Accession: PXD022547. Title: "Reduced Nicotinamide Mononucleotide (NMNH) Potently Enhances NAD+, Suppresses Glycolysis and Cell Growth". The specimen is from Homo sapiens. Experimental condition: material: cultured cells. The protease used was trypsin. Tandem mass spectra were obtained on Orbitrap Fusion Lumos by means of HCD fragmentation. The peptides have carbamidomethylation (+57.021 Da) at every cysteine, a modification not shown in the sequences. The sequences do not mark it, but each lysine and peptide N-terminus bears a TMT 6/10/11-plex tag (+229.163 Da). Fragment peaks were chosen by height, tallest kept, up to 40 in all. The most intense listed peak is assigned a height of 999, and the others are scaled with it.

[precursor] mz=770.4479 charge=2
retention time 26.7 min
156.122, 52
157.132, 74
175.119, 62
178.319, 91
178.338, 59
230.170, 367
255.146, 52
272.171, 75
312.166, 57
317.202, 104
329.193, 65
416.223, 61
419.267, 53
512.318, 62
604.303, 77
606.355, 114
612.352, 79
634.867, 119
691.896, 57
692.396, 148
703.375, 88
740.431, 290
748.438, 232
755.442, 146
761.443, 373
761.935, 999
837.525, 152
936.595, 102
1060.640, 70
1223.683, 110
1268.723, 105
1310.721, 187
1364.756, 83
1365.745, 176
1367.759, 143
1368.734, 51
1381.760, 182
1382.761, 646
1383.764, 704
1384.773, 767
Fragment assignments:
| m/z | ion |
|---|---|
| 175.119 | y1 |
| 230.170 | intact tag |
| 255.146 | y2-NH3 |
| 272.171 | y2 |
| 312.166 | y3-NH3 |
| 317.202 | b1 |
| 329.193 | y3 |
| 416.223 | y4 |
| 512.318 | b5++ |
| 604.303 | y6 |
| 606.355 | b7++ |
| 612.352 | y9++ |
| 634.867 | b8++ |
| 703.375 | y7 |
| 761.443 | p-H2O++ |
| 761.935 | p-NH3++ |
| 837.525 | b3 |
| 936.595 | b4 |
| 1060.640 | y8 |
| 1223.683 | y9 |
| 1268.723 | b8 |
Match: SYKVSTSGPR (confidence 0.99)
PTMs: only the fixed ones
Chemical formula: C62[13C]8H116N16[15N]2O20
Calculated monoisotopic mass: 1538.8822 Da
Mass error: -0.6 ppm
Explained intensity: 44%
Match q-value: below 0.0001
Protein match: Keratin, type II cytoskeletal 8 (KRT8, P05787)
Residues: 9-18
Organism: Homo sapiens
Measured neutral mass: 1538.881 Da
Order not shown by the fragments: none